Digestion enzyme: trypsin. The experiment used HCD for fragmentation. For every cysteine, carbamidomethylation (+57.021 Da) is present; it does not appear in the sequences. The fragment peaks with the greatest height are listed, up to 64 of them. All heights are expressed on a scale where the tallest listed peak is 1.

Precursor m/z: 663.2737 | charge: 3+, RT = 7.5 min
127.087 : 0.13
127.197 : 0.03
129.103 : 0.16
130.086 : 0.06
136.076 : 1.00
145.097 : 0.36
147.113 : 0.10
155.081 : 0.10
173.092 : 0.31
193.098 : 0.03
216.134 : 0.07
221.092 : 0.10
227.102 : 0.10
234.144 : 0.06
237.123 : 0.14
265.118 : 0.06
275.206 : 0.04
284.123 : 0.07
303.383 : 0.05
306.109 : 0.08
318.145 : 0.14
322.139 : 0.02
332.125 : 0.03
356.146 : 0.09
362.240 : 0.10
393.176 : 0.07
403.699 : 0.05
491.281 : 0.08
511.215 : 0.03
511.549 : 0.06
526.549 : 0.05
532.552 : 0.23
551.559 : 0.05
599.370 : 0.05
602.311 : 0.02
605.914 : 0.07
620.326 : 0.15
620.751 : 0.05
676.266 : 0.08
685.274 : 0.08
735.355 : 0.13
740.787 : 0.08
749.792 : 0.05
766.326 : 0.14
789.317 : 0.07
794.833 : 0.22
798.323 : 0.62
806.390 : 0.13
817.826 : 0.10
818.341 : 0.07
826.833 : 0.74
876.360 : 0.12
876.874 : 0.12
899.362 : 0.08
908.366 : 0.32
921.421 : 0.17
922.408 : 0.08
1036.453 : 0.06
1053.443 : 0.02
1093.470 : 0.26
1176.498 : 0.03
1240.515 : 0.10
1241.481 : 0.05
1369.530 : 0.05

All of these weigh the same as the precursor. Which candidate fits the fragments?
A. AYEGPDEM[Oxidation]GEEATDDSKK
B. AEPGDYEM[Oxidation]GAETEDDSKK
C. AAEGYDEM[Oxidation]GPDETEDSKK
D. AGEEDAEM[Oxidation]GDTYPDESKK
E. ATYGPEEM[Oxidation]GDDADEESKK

Answer: E

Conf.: 99%
Fragment ions:
147.113 → y1
275.206 → y2
362.240 → y3
491.281 → y4
620.326 → y5
735.355 → y6
806.390 → y7
403.699 → y7^2+
921.421 → y8
1036.453 → y9
1093.470 → y10
1240.515 → y11
620.751 → y11^2+
1369.530 → y12
685.274 → y12^2+
749.792 → y13^2+
798.323 → y14^2+
826.833 → y15^2+
551.559 → y15^3+
908.366 → y16^2+
605.914 → y16^3+
173.092 → b2
393.176 → b4
129.103 → y1-H2O
130.086 → y1-NH3
602.311 → y5-H2O
1176.498 → y11-CH4SO
676.266 → y12-H2O^2+
740.787 → y13-H2O^2+
766.326 → y14-CH4SO^2+
789.317 → y14-H2O^2+
794.833 → y15-CH4SO^2+
817.826 → y15-H2O^2+
876.360 → y16-CH4SO^2+
899.362 → y16-H2O^2+
155.081 → b2-H2O
318.145 → b3-H2O
145.097 → a2
193.098 → int. YG-CO
216.134 → int. SK
221.092 → int. YG
227.102 → int. PE
237.123 → int. TY-CO
265.118 → int. TY
284.123 → int. GPE
322.139 → int. TYG
356.146 → int. PEE
136.076 → immonium Y